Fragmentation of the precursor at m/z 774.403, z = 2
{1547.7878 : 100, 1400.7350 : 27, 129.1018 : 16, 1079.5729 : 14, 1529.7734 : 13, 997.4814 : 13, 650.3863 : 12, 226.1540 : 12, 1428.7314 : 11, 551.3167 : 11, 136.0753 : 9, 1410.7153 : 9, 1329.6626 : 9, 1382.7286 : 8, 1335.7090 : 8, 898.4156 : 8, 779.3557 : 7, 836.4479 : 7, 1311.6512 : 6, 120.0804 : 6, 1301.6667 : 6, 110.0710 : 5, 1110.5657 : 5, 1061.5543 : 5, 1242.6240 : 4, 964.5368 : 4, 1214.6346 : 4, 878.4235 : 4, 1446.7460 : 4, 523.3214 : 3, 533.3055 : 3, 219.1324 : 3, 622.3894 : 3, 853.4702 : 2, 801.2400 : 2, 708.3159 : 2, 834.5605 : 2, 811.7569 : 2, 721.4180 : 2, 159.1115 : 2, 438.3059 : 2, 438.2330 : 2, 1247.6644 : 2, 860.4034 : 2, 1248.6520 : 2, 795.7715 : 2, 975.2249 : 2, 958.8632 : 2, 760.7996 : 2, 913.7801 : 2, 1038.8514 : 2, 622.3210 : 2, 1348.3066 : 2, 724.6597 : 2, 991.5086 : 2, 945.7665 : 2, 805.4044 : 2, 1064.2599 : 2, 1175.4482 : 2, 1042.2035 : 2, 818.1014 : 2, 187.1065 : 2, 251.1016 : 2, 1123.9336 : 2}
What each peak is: 219.1324 -> y2; 898.4156 -> y8; 997.4814 -> y9; 1110.5657 -> y10; 1335.7090 -> y12; 438.2330 -> b4; 551.3167 -> b5; 650.3863 -> b6; 721.4180 -> b7; 836.4479 -> b8; 964.5368 -> b9; 1079.5729 -> b10; 1242.6240 -> b11; 1329.6626 -> b12; 1428.7314 -> b13; 533.3055 -> b5-H2O; 1061.5543 -> b10-H2O; 1311.6512 -> b12-H2O; 1410.7153 -> b13-H2O; 523.3214 -> a5; 622.3894 -> a6; 1214.6346 -> a11; 1301.6667 -> a12; 1400.7350 -> a13; 1547.7878 -> prec; 438.3059 -> int PKIV; 136.0753 -> immonium Y
Putative peptide: [Gln->pyro-Glu]-QTPKIVADKDYSVT (prob. 99%)
Mods: cyclisation to pyroglutamate on the N-terminus
Chemical formula: C69H110N16O24
Calculated monoisotopic mass: 1546.7879 Da
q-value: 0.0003
Protein match: L-lactate dehydrogenase B chain (LDHB, Q5E9B1)
Location: 74-87

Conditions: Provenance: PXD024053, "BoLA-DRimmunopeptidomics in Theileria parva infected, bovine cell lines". This sample is of Bos taurus origin. The peptides went into the measurement without being digested by a protease.